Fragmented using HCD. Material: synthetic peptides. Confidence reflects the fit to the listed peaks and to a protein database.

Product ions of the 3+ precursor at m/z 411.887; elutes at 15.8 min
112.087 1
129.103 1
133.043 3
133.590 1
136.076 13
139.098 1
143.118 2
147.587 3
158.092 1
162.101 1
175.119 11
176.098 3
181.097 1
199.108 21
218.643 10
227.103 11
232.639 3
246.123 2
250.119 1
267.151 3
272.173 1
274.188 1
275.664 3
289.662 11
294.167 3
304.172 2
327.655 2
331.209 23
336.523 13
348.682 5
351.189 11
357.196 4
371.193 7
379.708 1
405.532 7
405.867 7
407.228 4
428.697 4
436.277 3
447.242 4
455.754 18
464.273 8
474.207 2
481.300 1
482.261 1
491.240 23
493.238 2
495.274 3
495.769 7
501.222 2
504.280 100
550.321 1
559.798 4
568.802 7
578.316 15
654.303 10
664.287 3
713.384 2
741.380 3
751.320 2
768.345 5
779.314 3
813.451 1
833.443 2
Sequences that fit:
1. PEPPPTRFHR: 0.99
Mods: none
Backbone bonds with an ion: 5 of 9
Observed mass: 1232.639 Da
Residues the ladder does not order: P5-H9
Peak labels:
* 112.087 = imm R-NH3
* 158.092 = y1-NH3
* 175.119 = y1
* 199.108 = a2
* 227.103 = b2
* 304.172 = y7+++
* 336.523 = y8+++
* 407.228 = y6++
* 447.242 = y7-NH3++
* 455.754 = y7++
* 495.274 = y8-H2O++
* 495.769 = y8-NH3++
* 504.280 = y8++
* 559.798 = y9-H2O++
* 568.802 = y9++
* 813.451 = y6
Likely interfering peptide: RHGLNYC[Carbamidomethyl]GVR (3+), giving y2 274.188, b2 294.167, y3 331.209, b3 351.189, b4 464.273, y4 491.240, b5 578.316, y5 654.303, b6 741.380, y6 768.345